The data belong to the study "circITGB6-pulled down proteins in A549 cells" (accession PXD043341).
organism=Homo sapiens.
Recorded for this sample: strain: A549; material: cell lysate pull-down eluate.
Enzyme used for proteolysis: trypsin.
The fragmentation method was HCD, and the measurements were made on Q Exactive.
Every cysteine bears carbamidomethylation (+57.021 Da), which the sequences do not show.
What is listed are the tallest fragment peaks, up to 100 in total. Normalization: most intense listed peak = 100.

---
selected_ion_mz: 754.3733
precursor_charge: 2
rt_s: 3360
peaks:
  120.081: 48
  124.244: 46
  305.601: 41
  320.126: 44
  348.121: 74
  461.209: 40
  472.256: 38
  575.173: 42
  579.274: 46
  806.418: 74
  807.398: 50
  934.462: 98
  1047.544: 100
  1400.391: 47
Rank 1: MESLTDPSKLDSGK 0.60; or anything else 0.40
Neutral mass: 1506.732 Da
Annotated peaks:
- a(3), 320.126
- b(3), 348.121
- b(4), 461.209
- y(10), 1047.544